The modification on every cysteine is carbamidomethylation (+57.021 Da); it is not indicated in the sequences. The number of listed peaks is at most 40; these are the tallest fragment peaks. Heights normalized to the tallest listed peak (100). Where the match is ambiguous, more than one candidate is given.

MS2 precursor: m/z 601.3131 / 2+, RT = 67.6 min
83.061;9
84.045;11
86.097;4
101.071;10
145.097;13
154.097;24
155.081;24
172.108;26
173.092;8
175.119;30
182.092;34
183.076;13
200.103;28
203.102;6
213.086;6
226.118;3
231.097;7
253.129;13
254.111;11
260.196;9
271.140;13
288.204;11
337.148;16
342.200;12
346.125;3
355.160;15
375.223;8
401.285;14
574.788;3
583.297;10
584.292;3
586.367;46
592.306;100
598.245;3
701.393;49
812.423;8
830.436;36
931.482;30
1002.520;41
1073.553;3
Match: QAATEDGQLLR
Confidence in the match: firm, 99%
Monoisotopic mass: 1200.6099 Da; Explained intensity: 86%; Backbone bonds with an ion: 9 of 10; Protein: Talin-1 (TLN1, Q9Y490); Protein's organism: Homo sapiens; Precursor neutral mass: 1200.612 Da; Order not shown by the fragments: G7-Q8
Peak identities:
84.05  Imm-E-H2O
86.10  Imm-L/I
101.07  a1
145.10  int. AT-CO
155.08  int. AT-H2O
172.11  a2
173.09  int. AT
175.12  y1
182.09  b2-H2O
183.08  b2-NH3
200.10  b2
203.10  int. TE-CO
213.09  int. TE-H2O
231.10  int. TE
253.13  b3-H2O
254.11  b3-NH3
271.14  b3
288.20  y2
346.13  int. TED
355.16  b4-NH3
401.29  y3
586.37  y5
592.31  p-H2O++
598.25  b6-H2O
701.39  y6
812.42  y7-H2O
830.44  y7
931.48  y8
1002.52  y9
1073.55  y10

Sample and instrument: The biological material was derived from Homo sapiens. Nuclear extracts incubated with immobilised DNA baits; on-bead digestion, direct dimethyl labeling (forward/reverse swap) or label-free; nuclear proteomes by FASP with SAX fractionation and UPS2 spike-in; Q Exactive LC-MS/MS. The fragmentation method was HCD.